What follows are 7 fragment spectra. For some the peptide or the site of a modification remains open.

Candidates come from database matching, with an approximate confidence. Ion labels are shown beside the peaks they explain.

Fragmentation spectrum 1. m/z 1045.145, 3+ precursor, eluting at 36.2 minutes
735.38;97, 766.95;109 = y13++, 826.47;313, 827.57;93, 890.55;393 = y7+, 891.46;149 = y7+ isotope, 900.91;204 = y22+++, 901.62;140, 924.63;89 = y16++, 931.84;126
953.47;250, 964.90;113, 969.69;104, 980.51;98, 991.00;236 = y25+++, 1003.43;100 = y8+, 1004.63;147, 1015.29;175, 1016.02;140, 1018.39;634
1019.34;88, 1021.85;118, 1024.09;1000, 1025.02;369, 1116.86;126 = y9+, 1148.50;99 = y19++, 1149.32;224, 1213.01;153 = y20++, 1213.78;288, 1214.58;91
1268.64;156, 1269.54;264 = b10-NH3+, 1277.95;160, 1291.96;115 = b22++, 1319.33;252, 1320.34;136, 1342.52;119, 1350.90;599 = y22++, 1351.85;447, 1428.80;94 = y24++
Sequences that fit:
  YNGVFQEC[Carbamidomethyl]C[Carbamidomethyl]QAEDKGAC[Carbamidomethyl]LLPKIETM[Oxidation]R | very likely
Protein's organism: Bos taurus
Measured neutral mass: 3132.413 Da

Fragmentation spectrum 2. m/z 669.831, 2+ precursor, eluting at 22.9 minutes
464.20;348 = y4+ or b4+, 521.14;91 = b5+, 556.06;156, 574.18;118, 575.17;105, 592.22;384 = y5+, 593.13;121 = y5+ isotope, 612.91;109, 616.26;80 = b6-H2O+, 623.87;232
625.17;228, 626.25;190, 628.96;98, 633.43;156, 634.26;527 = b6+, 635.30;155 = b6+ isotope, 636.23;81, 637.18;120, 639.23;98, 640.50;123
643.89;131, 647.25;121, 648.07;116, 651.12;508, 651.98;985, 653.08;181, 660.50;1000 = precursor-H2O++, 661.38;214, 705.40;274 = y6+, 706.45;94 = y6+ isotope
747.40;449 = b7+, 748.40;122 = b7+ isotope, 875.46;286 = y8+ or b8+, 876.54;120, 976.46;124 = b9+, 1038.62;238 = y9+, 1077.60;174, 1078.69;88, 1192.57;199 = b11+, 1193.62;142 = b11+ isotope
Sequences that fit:
  DGKYGLIQTSEQ | near certain
Protein's organism: Staphylococcus aureus
Measured neutral mass: 1337.647 Da

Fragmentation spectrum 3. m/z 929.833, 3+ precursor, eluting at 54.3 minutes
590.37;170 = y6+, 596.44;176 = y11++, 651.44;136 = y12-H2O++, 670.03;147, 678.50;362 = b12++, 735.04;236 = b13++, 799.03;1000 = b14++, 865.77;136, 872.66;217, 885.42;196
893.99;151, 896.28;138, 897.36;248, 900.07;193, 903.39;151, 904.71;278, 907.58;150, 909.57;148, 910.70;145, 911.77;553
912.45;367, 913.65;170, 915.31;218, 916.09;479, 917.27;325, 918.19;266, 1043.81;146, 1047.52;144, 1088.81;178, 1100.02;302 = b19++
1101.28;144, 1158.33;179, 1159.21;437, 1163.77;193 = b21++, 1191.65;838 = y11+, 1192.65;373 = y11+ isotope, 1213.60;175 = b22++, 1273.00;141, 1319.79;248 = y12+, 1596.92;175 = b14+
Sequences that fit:
  LVEM[Oxidation]VRPQLSSVIQPLYDIGAVGMR | very likely
Protein's organism: Staphylococcus aureus
Measured neutral mass: 2786.477 Da

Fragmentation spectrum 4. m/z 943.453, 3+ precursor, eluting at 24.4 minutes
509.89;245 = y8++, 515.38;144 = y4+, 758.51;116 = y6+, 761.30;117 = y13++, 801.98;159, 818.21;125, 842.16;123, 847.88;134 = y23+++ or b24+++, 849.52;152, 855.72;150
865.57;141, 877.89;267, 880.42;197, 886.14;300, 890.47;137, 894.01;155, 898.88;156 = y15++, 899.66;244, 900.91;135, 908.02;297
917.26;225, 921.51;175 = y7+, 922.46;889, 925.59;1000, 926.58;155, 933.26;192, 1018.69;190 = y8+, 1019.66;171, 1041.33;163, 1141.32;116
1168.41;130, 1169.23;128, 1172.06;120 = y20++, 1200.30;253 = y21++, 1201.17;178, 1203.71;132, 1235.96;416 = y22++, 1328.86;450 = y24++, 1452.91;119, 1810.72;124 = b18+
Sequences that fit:
  TADAAGM[Oxidation]DAVIM[Oxidation]EKGTTDPYQDKVLR | very likely
Measured neutral mass: 2827.337 Da

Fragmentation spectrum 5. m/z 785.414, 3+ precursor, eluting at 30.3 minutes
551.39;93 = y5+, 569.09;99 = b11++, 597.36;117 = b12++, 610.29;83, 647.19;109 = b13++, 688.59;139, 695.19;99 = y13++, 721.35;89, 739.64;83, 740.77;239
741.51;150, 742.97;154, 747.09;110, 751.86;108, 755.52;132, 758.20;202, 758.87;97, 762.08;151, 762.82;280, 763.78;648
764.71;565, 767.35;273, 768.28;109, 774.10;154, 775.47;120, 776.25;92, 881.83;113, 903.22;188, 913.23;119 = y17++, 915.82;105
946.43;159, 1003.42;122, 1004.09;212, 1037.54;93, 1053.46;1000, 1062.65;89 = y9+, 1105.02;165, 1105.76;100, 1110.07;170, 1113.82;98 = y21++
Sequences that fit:
  KANSELHSVGLGVM[Oxidation]NLHGYLAK | very likely
Measured neutral mass: 2353.220 Da

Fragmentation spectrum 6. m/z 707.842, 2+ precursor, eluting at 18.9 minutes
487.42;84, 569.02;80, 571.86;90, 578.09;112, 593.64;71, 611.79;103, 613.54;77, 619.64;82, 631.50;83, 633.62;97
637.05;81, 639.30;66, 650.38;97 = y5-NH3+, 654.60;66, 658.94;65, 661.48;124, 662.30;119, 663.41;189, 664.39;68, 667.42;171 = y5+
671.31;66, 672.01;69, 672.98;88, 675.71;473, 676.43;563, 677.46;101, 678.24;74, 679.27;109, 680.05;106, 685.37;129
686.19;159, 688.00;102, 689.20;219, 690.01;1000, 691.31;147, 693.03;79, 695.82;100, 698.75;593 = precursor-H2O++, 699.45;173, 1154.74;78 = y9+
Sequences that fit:
  M[Oxidation]LTEEKEDYLK | very likely
Measured neutral mass: 1413.669 Da

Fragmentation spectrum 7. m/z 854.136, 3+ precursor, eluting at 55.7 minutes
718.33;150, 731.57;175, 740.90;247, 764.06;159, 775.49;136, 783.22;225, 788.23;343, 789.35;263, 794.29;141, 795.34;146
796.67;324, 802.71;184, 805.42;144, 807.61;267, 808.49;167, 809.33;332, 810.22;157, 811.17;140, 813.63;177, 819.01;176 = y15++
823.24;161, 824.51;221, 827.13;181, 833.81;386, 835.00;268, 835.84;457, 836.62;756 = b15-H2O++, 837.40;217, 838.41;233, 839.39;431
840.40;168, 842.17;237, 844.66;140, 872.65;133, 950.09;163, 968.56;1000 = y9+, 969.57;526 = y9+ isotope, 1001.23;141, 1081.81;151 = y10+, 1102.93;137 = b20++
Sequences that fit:
  FAKESLTFDDVLLIPAQSDILPK | toss-up
Measured neutral mass: 2559.386 Da

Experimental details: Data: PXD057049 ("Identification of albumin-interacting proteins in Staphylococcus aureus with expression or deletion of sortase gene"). The sample was obtained from Staphylococcus aureus. The sample: genotype: wild type; treatment: albumin bait; extract: albumin pull-down. Protease: trypsin. The mass spectrometer used was LTQ Orbitrap Elite, with CID as the fragmentation method. Fragment m/z values are accurate only to about 0.5.